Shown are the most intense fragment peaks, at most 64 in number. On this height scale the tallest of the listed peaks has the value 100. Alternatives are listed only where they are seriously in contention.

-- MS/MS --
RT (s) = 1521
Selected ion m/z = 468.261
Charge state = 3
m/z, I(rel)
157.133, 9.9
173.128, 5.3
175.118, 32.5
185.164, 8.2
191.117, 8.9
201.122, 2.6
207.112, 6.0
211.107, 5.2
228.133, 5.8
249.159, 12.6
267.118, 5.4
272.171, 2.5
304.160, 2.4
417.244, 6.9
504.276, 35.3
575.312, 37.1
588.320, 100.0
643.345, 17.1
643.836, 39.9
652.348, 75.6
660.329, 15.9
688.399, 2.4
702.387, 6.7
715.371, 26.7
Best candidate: VQTRTQ[Deamidated]IASLQ[Deamidated]R
Posterior probability: 95%
PTMs: deamidation on Q6 and deamidation on Q11
Elemental formula: C58H103N19O21
Calculated mass: 1401.7576 Da
Matched intensity: 84%
Residues whose order the peaks leave open: T3-Q6
Annotation: 588.320 is y10++ | 652.348 is y11++ | 643.836 is y11-NH3++ | 575.312 is y5 | 504.276 is y4 | 175.118 is y1 | 715.371 is b6 | 643.345 is y11-H2O++ | 417.244 is y3 | 228.133 is b2 | 173.128 is int(SL-CO) | 211.107 is b2-NH3 | 201.122 is int(SL) | 688.399 is y6 | 304.160 is y2

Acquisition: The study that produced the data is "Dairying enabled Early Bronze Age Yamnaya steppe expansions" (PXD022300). Sample details: organism: Homo sapiens; material: dental calculus (ancient). Peptides were generated by digestion with trypsin. Acquisition was done on Q Exactive HF.